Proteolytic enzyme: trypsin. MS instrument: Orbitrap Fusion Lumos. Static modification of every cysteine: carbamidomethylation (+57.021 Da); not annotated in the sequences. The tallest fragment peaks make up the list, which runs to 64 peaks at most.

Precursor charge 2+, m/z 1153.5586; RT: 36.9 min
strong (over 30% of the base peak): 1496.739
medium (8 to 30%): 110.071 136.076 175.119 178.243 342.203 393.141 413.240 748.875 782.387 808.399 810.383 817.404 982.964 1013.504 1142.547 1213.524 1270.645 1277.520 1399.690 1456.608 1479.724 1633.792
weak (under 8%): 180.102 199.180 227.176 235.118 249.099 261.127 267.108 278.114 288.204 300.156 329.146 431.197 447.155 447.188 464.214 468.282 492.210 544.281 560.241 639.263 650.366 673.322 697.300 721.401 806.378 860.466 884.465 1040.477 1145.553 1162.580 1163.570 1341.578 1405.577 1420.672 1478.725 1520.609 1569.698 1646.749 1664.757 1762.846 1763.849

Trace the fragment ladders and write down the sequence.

Precursor m/z = 1153.5586, charge = 2+, neutral mass = 2305.103 Da.

Starting from water plus a proton (19.018), the y series reads from the C-terminus:
y1 175.119: +156.101 = R
y2 288.204: +113.085 = L/I
y? 650.366: +362.162 = residues not identified by this step
y? 721.401: +71.035 = A
y? 884.465: +163.064 = Y
y? 1013.504: +129.039 = E
y? 1142.547: +129.043 = E
y? 1270.645: +128.098 = K
y? 1399.690: +129.045 = E
y? 1496.739: +97.049 = P
y? 1633.792: +137.053 = H
y? 1762.846: +129.054 = E
Last y ion to MH+: 543.26 = residues not identified by this step

Start at 1.007 (a proton) and follow the b series from the N-terminus:
b2 227.176: +226.169 = a mass that would fit L/I + L/I
b3 342.203: +115.027 = D
b4 413.240: +71.037 = A
b5 544.281: +131.041 = M
b6 673.322: +129.041 = E
b7 810.383: +137.061 = H

What the steps support is {226.169}DAMEHPEKEEYA{362.162}LR; they leave the rest open. L stands for leucine or isoleucine, which have the same mass.

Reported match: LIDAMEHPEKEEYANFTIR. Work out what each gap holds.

- LI: calculated 226.168, observed 226.169
- NFT: calculated 362.159, observed 362.162
Whole peptide: calculated 2305.105 Da, measured 2305.103.

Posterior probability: 0.99
What each peak is:
ion	m/z
imm(H)	110.071
imm(Y)	136.076
y1	175.119
a2	199.180
b2	227.176
internal HP	235.118
internal EH-H2O	249.099
internal EH	267.108
y2	288.204
internal IDA	300.156
b3	342.203
b4	413.240
internal IDAM	431.197
internal DAME	447.155
b5	544.281
y5	650.366
b6	673.322
y6	721.401
y12++	748.875
a7	782.387
y13-H2O++	808.399
b7	810.383
y13++	817.404
y7	884.465
y16++	982.964
y8	1013.504
y17++	1040.477
y9	1142.547
y10	1270.645
y11	1399.690
y12-H2O	1478.725
y12-NH3	1479.724
y12	1496.739
y13	1633.792
y14	1762.846
y14 isotope	1763.849